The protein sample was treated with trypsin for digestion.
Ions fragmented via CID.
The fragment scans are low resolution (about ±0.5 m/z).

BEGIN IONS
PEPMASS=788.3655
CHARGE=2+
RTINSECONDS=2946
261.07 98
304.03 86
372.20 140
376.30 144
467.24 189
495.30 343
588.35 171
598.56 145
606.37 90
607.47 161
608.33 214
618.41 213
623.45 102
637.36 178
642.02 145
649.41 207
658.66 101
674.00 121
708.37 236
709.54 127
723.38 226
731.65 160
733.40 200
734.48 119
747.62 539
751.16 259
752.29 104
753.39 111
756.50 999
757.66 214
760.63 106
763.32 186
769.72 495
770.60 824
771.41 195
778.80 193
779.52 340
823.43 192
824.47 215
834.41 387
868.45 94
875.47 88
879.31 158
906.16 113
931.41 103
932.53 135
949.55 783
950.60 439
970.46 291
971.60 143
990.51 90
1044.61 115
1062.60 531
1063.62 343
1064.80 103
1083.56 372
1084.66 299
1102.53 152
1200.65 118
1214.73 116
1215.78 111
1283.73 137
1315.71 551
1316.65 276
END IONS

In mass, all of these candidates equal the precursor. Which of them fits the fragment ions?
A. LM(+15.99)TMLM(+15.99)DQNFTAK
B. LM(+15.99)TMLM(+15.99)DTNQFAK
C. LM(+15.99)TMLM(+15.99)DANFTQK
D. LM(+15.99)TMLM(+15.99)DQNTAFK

(C)
Matched b and y ions per candidate: 13 for A, 13 for B, 16 for C and 13 for D.

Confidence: 99%
Peak assignments:
261.07  b_2+
376.30  y_3+
588.35  b_5-H2O+
606.37  b_5+
637.36  y_5+
708.37  y_6+
709.54  y_6+ 13C
753.39  b_6+
779.52  p-H2O++
823.43  y_7+
868.45  b_7+
970.46  y_8+
971.60  y_8+ 13C
1083.56  y_9+
1084.66  y_9+ 13C
1200.65  b_10+
1214.73  y_10+
1215.78  y_10+ 13C
1315.71  y_11+
1316.65  y_11+ 13C